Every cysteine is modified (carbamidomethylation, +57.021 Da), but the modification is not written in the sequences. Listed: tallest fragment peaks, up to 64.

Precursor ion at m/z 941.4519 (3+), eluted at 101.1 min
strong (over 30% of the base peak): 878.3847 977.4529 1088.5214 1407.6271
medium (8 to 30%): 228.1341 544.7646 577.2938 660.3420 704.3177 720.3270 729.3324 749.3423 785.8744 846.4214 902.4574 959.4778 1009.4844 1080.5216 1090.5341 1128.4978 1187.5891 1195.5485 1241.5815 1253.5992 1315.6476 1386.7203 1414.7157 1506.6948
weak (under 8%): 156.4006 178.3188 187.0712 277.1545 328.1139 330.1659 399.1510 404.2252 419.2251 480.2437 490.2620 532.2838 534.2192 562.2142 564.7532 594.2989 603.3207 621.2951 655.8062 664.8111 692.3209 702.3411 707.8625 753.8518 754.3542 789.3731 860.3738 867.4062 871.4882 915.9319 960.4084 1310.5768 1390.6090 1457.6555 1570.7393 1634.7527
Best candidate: SRIETDSLGEVQVPDDAYWGAQTQR via the M+1 peak
Probability correct: 0.90
Molecular formula: C120H185N35O44
Calculated monoisotopic mass: 2820.3315 Da
Backbone bonds with an ion: 17 of 24
Neutral mass: 2821.334 Da (M+1 peak)
Fragment annotation: 404.2252: y3, 532.2838: y4, 603.3207: y5, 660.3420: y6, 846.4214: y7, 1009.4844: y8, 1080.5216: y9, 1195.5485: y10, 1310.5768: y11, 1407.6271: y12, 704.3177: y12^2, 1506.6948: y13, 753.8518: y13^2, 1634.7527: y14, 702.3411: b6, 789.3731: b7, 902.4574: b8, 959.4778: b9, 480.2437: b9^2, 1088.5214: b10, 544.7646: b10^2, 1187.5891: b11, 594.2989: b11^2, 1315.6476: b12, 1414.7157: b13, 707.8625: b13^2, 1390.6090: y12-NH3, 1386.7203: a13, 187.0712: internal-GE, 228.1341: internal-VQ, 328.1139: internal-PDD, 399.1510: internal-PDDA, 562.2142: internal-PDDAY, 754.3542: y13^2 isotope

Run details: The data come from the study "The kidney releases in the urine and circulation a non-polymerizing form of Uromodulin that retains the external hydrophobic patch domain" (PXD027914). The sample: organism: Homo sapiens; method: Orbitrap Fusion Lumos, trypsin digest, EThcD. Digestion was done with trypsin. The technique used to fragment the peptides was HCD.